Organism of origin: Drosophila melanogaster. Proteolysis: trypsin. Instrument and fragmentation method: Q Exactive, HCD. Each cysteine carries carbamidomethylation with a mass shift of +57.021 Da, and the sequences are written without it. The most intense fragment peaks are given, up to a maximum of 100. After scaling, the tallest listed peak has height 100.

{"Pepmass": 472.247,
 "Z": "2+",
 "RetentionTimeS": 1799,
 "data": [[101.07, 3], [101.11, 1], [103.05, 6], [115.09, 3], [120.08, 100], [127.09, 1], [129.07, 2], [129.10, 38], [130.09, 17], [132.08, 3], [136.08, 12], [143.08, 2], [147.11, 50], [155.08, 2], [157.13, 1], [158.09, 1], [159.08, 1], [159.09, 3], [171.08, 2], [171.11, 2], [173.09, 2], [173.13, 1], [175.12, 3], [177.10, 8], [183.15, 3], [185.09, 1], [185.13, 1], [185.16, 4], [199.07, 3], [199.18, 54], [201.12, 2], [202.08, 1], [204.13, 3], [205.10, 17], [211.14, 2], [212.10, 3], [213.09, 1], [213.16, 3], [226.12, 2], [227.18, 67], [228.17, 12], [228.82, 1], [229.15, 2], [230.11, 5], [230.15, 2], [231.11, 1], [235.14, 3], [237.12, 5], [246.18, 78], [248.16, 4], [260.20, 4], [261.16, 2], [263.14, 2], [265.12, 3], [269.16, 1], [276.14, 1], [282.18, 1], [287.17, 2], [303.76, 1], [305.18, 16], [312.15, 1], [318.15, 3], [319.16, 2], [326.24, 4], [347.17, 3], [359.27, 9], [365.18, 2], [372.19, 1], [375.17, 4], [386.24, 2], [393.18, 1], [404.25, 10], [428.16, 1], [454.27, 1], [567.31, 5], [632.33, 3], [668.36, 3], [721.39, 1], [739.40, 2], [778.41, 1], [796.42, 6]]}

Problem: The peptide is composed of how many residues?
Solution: 9 residues in total.

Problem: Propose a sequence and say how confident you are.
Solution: FGATYVGTK
How sure: firm, 99%

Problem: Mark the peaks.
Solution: 101.07 -> GA-CO internal, 101.11 -> Imm-K, 120.08 -> Imm-F, 129.07 -> GA internal, 129.10 -> y1-H2O, 130.09 -> y1-NH3, 136.08 -> Imm-Y, 147.11 -> y1, 155.08 -> AT-H2O internal, 159.08 -> GT internal, 173.09 -> AT internal, 177.10 -> a2, 205.10 -> b2, 212.10 -> GAT-H2O internal, 230.11 -> GAT internal, 230.15 -> y2-H2O, 235.14 -> YV-CO internal, 237.12 -> TY-CO internal, 248.16 -> y2, 263.14 -> YV internal, 265.12 -> TY internal, 276.14 -> b3, 287.17 -> y3-H2O, 305.18 -> y3, 386.24 -> y4-H2O, 393.18 -> GATY internal, 404.25 -> y4, 567.31 -> y5, 668.36 -> y6, 721.39 -> y7-H2O, 739.40 -> y7, 778.41 -> y8-H2O, 796.42 -> y8

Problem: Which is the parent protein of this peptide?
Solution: Mitochondrial import receptor subunit TOM40 homolog 1 (Tom40, Q9U4L6), residues 111 to 119; number of other genes with the same peptide: 1.

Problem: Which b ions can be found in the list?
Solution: b2 and b3.